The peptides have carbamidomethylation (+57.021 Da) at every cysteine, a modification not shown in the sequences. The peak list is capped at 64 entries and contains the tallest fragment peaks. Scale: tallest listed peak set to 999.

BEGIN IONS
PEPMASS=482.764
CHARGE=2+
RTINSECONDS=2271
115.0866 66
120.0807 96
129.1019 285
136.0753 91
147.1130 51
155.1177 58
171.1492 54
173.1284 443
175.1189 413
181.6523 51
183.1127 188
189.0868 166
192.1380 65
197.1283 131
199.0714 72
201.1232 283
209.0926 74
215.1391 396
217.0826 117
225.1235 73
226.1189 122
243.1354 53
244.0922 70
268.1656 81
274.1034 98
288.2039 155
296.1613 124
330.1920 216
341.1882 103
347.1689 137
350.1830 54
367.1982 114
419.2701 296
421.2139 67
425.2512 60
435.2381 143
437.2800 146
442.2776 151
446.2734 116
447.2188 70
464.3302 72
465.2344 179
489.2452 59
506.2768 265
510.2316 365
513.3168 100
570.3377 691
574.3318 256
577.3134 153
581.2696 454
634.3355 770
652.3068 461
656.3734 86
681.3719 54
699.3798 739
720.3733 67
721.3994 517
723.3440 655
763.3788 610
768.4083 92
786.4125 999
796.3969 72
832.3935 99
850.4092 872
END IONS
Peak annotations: y6 = 721.3994 | y1 = 175.1189 | y5 = 574.3318 | y2 = 288.2039 | b2-H2O = 226.1189 | y4 = 446.2734 | imm(F) = 120.0807 | y7(2+) = 425.2512
First choice: DKFQASIR - probable, 90%
PTMs: none | Source protein: Probable long-chain-fatty-acid--AMP ligase FadD30 (fadD30, P9WQ57) | Organism: Mycobacterium tuberculosis
Further peaks fit a co-eluting peptide: ISEGAAM(ox)IR (2+), giving b2 = 201.1232 | y3 = 435.2381 | y4 = 506.2768 | y5 = 577.3134 | y6 = 634.3355 | y7 = 763.3788 | y8 = 850.4092

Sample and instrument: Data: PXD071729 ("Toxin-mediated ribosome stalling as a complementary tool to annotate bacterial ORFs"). Derived from Mycobacterium tuberculosis H37Rv. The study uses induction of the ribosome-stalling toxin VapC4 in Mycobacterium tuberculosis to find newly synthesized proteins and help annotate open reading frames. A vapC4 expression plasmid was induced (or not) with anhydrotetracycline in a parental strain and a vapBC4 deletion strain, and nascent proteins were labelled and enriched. Protease for the digest: trypsin. Spectra were acquired on Orbitrap Eclipse.